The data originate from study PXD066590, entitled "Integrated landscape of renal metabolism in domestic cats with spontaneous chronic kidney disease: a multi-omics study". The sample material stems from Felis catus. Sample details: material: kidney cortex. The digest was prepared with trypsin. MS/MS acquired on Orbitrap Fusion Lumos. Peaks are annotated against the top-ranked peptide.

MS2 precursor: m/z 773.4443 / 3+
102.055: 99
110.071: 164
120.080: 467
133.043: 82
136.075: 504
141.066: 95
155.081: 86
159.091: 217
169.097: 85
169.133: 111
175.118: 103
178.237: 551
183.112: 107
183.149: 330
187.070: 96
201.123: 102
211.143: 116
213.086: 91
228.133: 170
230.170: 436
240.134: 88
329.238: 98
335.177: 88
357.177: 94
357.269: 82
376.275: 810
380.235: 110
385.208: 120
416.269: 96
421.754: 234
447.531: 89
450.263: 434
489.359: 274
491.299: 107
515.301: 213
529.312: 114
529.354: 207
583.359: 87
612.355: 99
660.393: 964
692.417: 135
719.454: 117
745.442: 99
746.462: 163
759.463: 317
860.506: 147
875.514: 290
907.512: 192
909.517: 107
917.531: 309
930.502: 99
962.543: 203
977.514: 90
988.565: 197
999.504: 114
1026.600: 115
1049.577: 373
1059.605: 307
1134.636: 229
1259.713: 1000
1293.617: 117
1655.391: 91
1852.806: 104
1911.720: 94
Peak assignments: {"175.118": "y1", "875.514": "y7", "962.543": "y8", "1049.577": "y9", "1259.713": "y11", "329.238": "b1", "416.269": "b2", "529.354": "b3", "660.393": "b4", "759.463": "b5", "860.506": "b6", "917.531": "b7", "988.565": "b8", "1059.605": "b9", "240.134": "int(AAP)", "385.208": "int(PISS)", "120.080": "immonium F", "230.170": "intact tag"}
Candidate: (+229.16)-VSLMVTGAAPISSPVLMFLR, 99%
Calculated monoisotopic mass: 2317.3105 Da | Error: +0.3 ppm | Matched intensity: 43% | Bond coverage: 13 of 19 | Source protein: Long-chain-fatty-acid--CoA ligase (ACSL5, A0ABI7W132) | Position in protein: 466-485 | Measured neutral mass: 2317.311 Da | Stretches of unproven order: P10-I11, P14-L19